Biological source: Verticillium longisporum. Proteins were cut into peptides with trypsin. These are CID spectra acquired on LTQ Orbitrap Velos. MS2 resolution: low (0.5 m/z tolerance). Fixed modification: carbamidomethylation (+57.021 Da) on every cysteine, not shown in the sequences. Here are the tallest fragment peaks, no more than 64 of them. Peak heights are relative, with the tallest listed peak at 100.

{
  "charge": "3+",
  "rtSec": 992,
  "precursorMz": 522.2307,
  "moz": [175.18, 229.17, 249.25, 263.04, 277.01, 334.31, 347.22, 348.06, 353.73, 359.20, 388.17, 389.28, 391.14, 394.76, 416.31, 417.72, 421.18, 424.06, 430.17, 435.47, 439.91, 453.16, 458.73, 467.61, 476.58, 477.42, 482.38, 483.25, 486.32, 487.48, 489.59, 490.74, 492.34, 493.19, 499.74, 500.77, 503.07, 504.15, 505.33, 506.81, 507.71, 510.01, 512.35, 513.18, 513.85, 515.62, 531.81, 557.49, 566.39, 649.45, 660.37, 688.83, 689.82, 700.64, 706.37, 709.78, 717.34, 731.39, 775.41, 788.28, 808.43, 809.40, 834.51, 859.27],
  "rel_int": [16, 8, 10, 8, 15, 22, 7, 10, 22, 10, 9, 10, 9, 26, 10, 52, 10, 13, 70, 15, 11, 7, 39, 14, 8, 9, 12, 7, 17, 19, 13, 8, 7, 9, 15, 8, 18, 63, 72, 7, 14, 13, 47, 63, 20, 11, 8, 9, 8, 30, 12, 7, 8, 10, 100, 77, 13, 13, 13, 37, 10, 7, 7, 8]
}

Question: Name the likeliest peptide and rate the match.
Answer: VSCSPAEGAGCENVK (firm)

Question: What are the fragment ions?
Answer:
- y2-NH3, 229.17
- b3, 347.22
- y6^2, 353.73
- y7^2, 389.28
- b8^2, 394.76
- y8^2, 417.72
- b9^2, 430.17
- b10^2, 458.73
- y9^2, 482.38
- b5-H2O, 513.18
- y11^2, 566.39
- y5, 649.45
- b13^2, 660.37
- y13^2, 689.82
- y6, 706.37
- b14^2, 709.78
- b7, 731.39
- b8, 788.28
- y8, 834.51
- b9, 859.27

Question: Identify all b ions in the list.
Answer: b3, b7, b8, b9, b10, b13 and b14.